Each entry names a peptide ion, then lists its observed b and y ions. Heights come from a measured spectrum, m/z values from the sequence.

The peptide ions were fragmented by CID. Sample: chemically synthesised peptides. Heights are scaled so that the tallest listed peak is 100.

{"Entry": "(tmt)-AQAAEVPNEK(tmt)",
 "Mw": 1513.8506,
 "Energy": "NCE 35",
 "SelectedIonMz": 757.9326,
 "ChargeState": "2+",
 "peak_mz": [301.207,376.276,429.266,472.766,500.303,505.318,543.803,571.340,619.361,700.383,716.414,799.451,815.482,944.525,1010.547,1015.562,1086.599,1139.589,1214.658],
 "abundance": [9,15,20,6,13,5,4,18,4,61,100,58,29,12,2,20,15,9,5],
 "ion": ["b1","y1","b2","y6²⁺","b3","y2","y8²⁺","b4","y3","b5","y4","b6","y5","y6","b8","y7","y8","b9","y9"]}

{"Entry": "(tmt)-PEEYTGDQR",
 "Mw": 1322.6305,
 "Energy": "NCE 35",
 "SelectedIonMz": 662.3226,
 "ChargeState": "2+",
 "peak_mz": [303.178,327.223,456.266,576.274,585.308,739.337,748.371,849.419,868.380,906.441,1021.468,1149.526],
 "abundance": [61,3,7,3,11,5,8,5,5,3,100,5],
 "ion": ["y2","b1","b2","y5","b3","y6","b4","b5","y7","b6","b7","b8"]}

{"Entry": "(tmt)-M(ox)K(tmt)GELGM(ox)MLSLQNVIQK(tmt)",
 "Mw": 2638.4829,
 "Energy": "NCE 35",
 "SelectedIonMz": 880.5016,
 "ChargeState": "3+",
 "peak_mz": [376.276,377.206,460.767,479.798,504.334,517.309,545.820,579.856,617.418,619.338,636.398,684.858,716.487,734.464,741.400,775.436,784.916,791.485,803.947,830.530,841.458,860.489,905.487,920.528,953.521,958.588,962.509,1012.043,1033.612,1068.585,1071.672,1090.633,1132.150,1132.615,1158.704,1271.788,1402.829,1606.886],
 "abundance": [57,14,5,5,48,5,10,5,86,19,10,29,33,10,52,24,57,24,10,95,57,24,33,5,10,38,48,100,14,43,29,10,5,33,43,14,10,5],
 "ion": ["y1","b1","b4²⁺","y6²⁺","y2","b5²⁺","b6²⁺","y8²⁺","y3","b7²⁺","y9²⁺","b8²⁺","y4","b2","b9²⁺","y11²⁺","b10²⁺","b3","y12²⁺","y5","b11²⁺","y13²⁺","b12²⁺","b4","y15²⁺","y6","b13²⁺","b14²⁺","b5","b15²⁺","y7","b6","y16²⁺","b16²⁺","y8","y9","y10","y12"]}

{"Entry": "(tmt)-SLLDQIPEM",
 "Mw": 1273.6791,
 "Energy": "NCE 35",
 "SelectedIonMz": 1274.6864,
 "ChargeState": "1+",
 "peak_mz": [430.286,543.370,658.397,786.456,899.540,996.593,1125.635],
 "abundance": [2,4,32,50,100,3,11],
 "ion": ["b2","b3","b4","b5","b6","b7","b8"]}

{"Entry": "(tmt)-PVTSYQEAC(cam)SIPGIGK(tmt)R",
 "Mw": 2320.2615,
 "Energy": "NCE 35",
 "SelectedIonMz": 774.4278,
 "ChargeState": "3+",
 "peak_mz": [351.745,380.256,426.291,428.782,485.324,527.339,528.840,532.377,589.398,608.855,614.371,644.374,702.482,708.895,759.504,777.434,854.456,856.557,897.972,905.493,948.496,969.641,998.030,1034.536,1056.673,1074.082,1105.573,1216.703,1265.603,1287.740,1352.635,1416.783,1465.719],
 "abundance": [1,5,14,21,5,11,8,2,8,10,18,37,7,10,26,9,9,100,12,25,25,4,8,17,9,17,12,7,3,5,6,2,5],
 "ion": ["y4²⁺","y5²⁺","b2","y6²⁺","y7²⁺","b3","y8²⁺","y2","y3","y9²⁺","b4","y10²⁺","y4","y11²⁺","y5","b5","y13²⁺","y6","y14²⁺","b6","y15²⁺","y7","y16²⁺","b7","y8","b16²⁺","b8","y9","b9","y10","b10","y11","b11"]}

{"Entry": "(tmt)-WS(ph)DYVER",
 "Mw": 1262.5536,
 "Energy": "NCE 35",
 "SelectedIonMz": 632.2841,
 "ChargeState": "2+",
 "peak_mz": [403.230,566.293,583.248,681.320,698.275,861.338,960.407,1089.449],
 "abundance": [1,9,100,3,4,2,1,2],
 "ion": ["y3","y4","b2","y5","b3","b4","b5","b6"]}

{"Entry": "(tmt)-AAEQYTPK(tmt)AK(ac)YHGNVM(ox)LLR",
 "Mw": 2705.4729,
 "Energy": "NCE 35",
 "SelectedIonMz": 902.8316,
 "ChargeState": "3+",
 "peak_mz": [301.207,372.244,401.287,478.261,501.287,548.323,559.792,629.346,644.845,647.391,674.387,680.364,709.906,761.434,792.409,794.959,818.455,858.993,876.490,893.457,907.519,945.020,955.514,958.043,973.530,990.509,1030.552,1039.575,1080.086,1103.604,1118.578,1153.604,1168.125,1203.644,1210.146,1266.688,1288.683,1347.767,1359.720,1418.804,1588.910,1751.973,1814.031],
 "abundance": [14,18,8,1,45,4,3,28,5,4,39,4,32,6,30,100,24,27,99,41,4,24,21,13,16,2,20,18,24,17,21,2,11,30,10,34,12,4,7,3,3,4,2],
 "ion": ["b1","b2","y3","y8²⁺","b3","y4","y9²⁺","b4","y10²⁺","y5","b8²⁺","y11²⁺","b9²⁺","y6","b5","b10²⁺","y7","y12²⁺","b11²⁺","b6","y13²⁺","b12²⁺","y8","y14²⁺","b13²⁺","b7","b14²⁺","y15²⁺","b15²⁺","y16²⁺","y9","b16²⁺","y17²⁺","y18²⁺","b17²⁺","b18²⁺","y10","b8","y11","b9","b10","b11","y13"]}